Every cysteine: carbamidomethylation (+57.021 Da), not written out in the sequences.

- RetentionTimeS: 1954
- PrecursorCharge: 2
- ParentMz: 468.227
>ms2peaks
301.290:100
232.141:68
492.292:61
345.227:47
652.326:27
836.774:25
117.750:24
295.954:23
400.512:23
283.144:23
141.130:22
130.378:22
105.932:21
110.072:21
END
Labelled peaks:
m/z 232.141: y2
m/z 345.227: y3
m/z 492.292: y4
m/z 652.326: y5
Suggested sequence: (pyro)-QATCFLGR - 0.99
Molecular formula: C40H62N12O12S; Theoretical neutral mass: 934.4331 Da; Share of listed intensity explained: 40%; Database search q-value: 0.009; Species: Homo sapiens; Precursor neutral mass: 934.439 Da; Order not fixed by the main ion series: Q1-T3, G7-R8

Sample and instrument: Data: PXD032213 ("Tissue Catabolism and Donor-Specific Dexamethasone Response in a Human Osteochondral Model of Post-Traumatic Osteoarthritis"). The sample was taken from Homo sapiens. The sample: material: explant culture medium; clinical group: normal (Collins grade 0-1); treatment: no treatment; time: pooled medium days 3-21; medium: low-glucose phenol red-free DMEM. The protease used was trypsin. MS instrument: Q Exactive HF-X | fragmentation: HCD.